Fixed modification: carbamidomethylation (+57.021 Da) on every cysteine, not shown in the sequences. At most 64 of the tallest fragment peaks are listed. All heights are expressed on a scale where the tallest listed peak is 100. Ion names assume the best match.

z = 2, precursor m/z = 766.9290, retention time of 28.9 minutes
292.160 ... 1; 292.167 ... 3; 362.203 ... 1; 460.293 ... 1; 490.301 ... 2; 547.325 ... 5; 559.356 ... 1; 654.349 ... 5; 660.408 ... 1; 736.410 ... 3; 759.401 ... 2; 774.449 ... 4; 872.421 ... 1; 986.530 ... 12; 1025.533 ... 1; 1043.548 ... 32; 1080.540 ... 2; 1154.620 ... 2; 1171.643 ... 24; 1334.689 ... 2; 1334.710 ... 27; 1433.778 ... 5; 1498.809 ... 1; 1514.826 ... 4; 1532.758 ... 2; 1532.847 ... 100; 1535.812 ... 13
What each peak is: 1532.847 precursor, 1043.548 y10, 1334.710 y12, 1171.643 y11, 986.530 y9, 1433.778 y13, 547.325 b5, 774.449 y7, 292.167 YK internal, 759.401 b7, 1154.620 y11-NH3, 490.301 b4, 460.293 y4, 660.408 y6, 1025.533 y10-H2O, 559.356 y5, 362.203 b3
Proposed peptides:
* VVYKGPDNTVITAR, 0.99
Formula: C68H113N19O21
Calculated monoisotopic mass: 1531.8358 Da
Error: +5.0 ppm
Intensity explained: 86%
Bond coverage: 9 of 13
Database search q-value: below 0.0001
Order not shown by the fragments: P6-D7, I11-R14

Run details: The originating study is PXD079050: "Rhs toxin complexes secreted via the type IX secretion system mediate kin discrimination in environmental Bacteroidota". The biological material was derived from Chryseobacterium nematophagum. Sample conditions: material: culture supernatant (secreted proteins); time: overnight culture; extract: TCA precipitation. Proteins were subjected to digestion with trypsin. Recorded on timsTOF HT.